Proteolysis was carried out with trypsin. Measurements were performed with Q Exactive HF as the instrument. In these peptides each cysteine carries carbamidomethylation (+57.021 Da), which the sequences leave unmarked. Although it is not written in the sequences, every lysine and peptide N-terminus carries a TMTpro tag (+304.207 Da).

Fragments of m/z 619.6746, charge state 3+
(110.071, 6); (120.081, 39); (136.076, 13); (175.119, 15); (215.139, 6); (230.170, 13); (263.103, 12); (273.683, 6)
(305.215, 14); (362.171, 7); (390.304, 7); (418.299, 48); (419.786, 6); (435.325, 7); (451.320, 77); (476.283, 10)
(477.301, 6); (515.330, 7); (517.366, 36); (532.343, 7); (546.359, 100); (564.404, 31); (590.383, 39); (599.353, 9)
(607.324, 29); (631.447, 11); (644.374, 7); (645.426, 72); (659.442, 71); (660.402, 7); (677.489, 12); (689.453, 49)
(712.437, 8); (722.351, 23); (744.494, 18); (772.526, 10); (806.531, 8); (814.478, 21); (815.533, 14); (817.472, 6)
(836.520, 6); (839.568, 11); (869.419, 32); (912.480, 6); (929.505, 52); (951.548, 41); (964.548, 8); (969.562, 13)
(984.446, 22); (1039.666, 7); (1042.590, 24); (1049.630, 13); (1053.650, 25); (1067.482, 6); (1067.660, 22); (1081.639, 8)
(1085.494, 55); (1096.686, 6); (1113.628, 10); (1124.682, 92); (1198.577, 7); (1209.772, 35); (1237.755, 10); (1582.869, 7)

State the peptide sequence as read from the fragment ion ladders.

Precursor (3+) at m/z 619.6746: neutral mass 1856.002 Da.

y series from the C-terminal end, starting value H2O + H+ (19.018):
y1 175.119: +156.101 = R
y? 476.283: +301.164 = an open gap
y? 607.324: +131.041 = M
y? 722.351: +115.027 = D
y? 869.419: +147.068 = F
y? 984.446: +115.027 = D
y? 1085.494: +101.048 = T
y? 1198.577: +113.083 = L/I
Taking the last y ion from MH+ leaves 658.43 = an open gap

Reading the b ions from the N-terminus, with a proton (1.007) as the start:
b1 418.299: +417.292 = L/I with the terminal +304.21
b2 546.359: +128.060 = Q
b3 659.442: +113.083 = L/I
b4 772.526: +113.084 = L/I

Sequence with mass gaps: LQLLTDFDM{301.164}R. I and L are not distinguished.

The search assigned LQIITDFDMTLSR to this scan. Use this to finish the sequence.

Gap 301.164 -> TLS (301.164)
Its calculated mass is 1856.004 Da, and the precursor gives 1856.002.

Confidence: 99%
Assignments: 175.119 -> y1; 476.283 -> y4; 607.324 -> y5; 722.351 -> y6; 869.419 -> y7; 984.446 -> y8; 1085.494 -> y9; 1198.577 -> y10; 418.299 -> b1; 546.359 -> b2; 659.442 -> b3; 772.526 -> b4; 1067.482 -> y9-H2O; 390.304 -> a1; 631.447 -> a3; 120.081 -> immonium F; 305.215 -> whole tag